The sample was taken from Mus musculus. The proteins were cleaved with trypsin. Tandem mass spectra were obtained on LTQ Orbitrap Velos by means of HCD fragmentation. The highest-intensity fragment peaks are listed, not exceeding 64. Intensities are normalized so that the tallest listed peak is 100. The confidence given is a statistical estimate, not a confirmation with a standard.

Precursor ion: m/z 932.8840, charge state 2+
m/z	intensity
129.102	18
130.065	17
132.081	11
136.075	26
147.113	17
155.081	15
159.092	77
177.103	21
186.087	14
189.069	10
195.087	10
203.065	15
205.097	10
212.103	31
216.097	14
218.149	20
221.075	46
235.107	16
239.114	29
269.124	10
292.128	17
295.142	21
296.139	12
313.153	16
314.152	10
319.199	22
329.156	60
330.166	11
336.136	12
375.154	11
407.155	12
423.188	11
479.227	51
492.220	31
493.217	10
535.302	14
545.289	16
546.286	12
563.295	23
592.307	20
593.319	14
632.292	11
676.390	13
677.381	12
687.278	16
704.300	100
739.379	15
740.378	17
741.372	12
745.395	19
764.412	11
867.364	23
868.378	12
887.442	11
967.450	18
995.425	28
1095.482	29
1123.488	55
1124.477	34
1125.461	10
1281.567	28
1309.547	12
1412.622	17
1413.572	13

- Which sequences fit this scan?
  RGDYPDYQQWMGFSD, 99%

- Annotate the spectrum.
  136.075 → Imm-Y
159.092 → Imm-W
203.065 → y(2)-18
221.075 → y(2)
292.128 → internal GFS
329.156 → b(3)
336.136 → internal MGF
407.155 → y(4)-18
492.220 → b(4)
687.278 → b(6)-17
704.300 → b(6)
867.364 → b(7)
995.425 → b(8)
1095.482 → a(9)
1123.488 → b(9)
1281.567 → a(10)
1309.547 → b(10)